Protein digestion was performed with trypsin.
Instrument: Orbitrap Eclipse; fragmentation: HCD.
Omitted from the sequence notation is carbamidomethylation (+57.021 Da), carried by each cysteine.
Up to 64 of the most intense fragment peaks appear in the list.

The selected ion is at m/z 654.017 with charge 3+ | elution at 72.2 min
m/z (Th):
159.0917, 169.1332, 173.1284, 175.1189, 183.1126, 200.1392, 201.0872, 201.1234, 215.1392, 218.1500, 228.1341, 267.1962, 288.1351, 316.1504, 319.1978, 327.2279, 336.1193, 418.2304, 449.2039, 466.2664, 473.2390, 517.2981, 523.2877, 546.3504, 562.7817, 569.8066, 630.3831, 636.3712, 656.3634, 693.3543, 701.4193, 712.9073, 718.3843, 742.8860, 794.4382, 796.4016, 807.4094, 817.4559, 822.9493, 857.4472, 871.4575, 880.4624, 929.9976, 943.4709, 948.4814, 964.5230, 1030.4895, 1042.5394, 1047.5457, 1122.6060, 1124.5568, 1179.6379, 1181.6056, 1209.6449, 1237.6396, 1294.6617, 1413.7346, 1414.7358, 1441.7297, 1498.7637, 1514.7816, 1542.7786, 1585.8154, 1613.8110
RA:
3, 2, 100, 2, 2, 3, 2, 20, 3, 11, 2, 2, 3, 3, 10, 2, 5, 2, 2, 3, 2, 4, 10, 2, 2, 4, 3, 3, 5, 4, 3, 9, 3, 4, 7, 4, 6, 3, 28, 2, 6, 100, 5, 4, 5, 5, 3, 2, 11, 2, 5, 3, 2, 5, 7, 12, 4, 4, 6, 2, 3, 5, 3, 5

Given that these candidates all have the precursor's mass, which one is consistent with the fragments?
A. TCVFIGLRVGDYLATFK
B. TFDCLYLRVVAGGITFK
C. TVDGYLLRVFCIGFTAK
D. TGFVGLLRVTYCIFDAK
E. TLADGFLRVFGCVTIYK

Option C.

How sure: 99%
Peak identities:
- 173.1284: a2
- 183.1126: b2-H2O
- 200.1392: y2-H2O
- 201.1234: b2
- 218.1500: y2
- 316.1504: b3
- 319.1978: y3
- 336.1193: internal DGY
- 449.2039: internal DGYL
- 466.2664: y4
- 523.2877: y5
- 636.3712: y6
- 656.3634: y11++
- 712.9073: y12++
- 794.4382: y13++
- 796.4016: y7
- 822.9493: y14++
- 871.4575: y15-H2O++
- 880.4624: y15++
- 929.9976: y16++
- 943.4709: y8
- 1042.5394: y9
- 1181.6056: y10-NH3